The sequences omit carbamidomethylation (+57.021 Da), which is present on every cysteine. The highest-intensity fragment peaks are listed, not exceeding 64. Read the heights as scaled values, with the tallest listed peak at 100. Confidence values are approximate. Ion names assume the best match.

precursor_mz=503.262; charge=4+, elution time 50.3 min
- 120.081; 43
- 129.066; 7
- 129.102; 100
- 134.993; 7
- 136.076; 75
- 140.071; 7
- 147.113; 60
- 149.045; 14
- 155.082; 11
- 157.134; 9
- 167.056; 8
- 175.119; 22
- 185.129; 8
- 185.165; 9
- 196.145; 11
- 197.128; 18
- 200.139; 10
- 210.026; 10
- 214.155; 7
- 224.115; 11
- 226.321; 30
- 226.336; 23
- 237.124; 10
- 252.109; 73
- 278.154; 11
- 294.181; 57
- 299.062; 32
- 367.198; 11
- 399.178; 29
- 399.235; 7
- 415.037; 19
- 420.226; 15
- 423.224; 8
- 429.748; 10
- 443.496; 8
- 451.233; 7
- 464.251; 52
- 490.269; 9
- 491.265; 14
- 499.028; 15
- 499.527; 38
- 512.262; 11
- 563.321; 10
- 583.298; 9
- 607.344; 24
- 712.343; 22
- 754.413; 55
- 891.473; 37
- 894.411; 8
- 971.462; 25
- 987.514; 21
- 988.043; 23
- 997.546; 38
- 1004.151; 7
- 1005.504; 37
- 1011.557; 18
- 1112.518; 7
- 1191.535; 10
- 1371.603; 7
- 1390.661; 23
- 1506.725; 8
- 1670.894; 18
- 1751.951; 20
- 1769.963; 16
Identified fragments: 147.11 y1; 367.20 y3; 464.25 y4; 563.32 y5; 399.24 b8++; 1011.56 b10; 129.10 y1-H2O; 224.12 y4-NH3++; 712.34 y13-H2O++; 120.08 b3-H2O++; 136.08 imm. Y
Potential peptides:
1. GKAGRVDLVDESGYVPGYK (confidence 90%)
Modified residues: none
Chemical formula: C89H140N24O29
Intensity explained: 30%
Bond coverage: 6 of 18
Species: Rattus norvegicus
Observed mass: 2009.019 Da
Order not fixed by the main ion series: G1-L8, V9-D10, E11-Y14, G17-Y18
Further peaks fit a co-eluting peptide: AKLAEQAERYDDMAAAMK, charge 4, m/z 503.75; its peaks: 200.14 b2; 278.15 y2; 420.23 y4; 491.27 y5; 997.55 b9; 1371.60 y12; 1390.66 b12

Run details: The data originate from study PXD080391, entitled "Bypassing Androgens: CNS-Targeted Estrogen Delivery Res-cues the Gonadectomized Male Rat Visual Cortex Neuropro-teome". In terms of species, the sample is from Rattus norvegicus. The study asks how androgen deprivation by orchiectomy changes the visual cortex proteome of male Brown Norway rats. It also tests whether brain-targeted estradiol delivery from DHED prodrug eye drops reverses these changes. The discovery comparison is intact (naive) versus orchiectomized rats, n=5 each; a second set compares orchiectomized rats given DHED or vehicle eye drops for 21 days. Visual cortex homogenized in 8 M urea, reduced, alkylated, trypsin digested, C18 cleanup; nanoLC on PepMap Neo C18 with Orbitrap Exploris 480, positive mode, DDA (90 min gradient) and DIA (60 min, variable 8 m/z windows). The sample: strain: Brown Norway; material: visual cortex. Protein cleavage by trypsin. The experiment used Orbitrap Exploris 480 as its mass spectrometer.